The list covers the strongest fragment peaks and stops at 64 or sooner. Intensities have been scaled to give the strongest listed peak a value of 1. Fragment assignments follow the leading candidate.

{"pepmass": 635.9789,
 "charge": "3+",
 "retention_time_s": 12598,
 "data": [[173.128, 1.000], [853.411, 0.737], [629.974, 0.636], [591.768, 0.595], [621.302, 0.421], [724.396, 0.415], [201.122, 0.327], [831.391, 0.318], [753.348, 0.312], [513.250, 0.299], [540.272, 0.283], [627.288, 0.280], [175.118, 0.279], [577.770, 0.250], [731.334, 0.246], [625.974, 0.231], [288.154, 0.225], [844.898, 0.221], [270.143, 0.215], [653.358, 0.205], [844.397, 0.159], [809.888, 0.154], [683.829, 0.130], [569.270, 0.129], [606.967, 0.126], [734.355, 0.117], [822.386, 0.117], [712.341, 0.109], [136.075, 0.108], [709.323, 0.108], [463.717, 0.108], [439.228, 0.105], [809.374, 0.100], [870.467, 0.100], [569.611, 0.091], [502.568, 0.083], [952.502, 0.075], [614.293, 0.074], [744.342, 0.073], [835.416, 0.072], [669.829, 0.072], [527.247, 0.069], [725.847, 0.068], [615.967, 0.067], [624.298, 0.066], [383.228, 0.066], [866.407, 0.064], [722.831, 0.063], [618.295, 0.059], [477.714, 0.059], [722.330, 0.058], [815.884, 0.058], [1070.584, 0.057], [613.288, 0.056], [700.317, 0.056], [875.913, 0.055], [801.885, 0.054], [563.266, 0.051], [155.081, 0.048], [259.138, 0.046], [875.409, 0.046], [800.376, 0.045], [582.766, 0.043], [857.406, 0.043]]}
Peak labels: 175.12 is y1; 439.23 is y3; 540.27 is y4; 653.36 is y5; 724.40 is y6; 753.35 is y13^2; 809.89 is y14^2; 853.41 is y15^2; 569.27 is y15^3; 606.97 is y16^3; 201.12 is b2; 288.15 is b3; 259.14 is y2-NH3; 744.34 is y13-H2O^2; 844.40 is y15-H2O^2; 844.90 is y15-NH3^2; 270.14 is b3-H2O; 383.23 is b4-H2O; 173.13 is a2; 629.97 is prec-H2O^3; 155.08 is internal GP; 136.08 is imm. Y
Leading candidate: SLSLPTGPYVEALTYTR and a calcium ion in place of two protons (+37.947 Da), position not fixed by the fragments
Posterior probability: 90%
Neutral mass: 1904.915 Da

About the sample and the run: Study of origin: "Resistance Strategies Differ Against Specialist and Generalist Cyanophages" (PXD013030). Sample details: organism: Synechococcus; treatment: cyanophage infection. Peptides were produced with trypsin as the protease. Fragmentation was carried out by HCD, with Q Exactive as the instrument.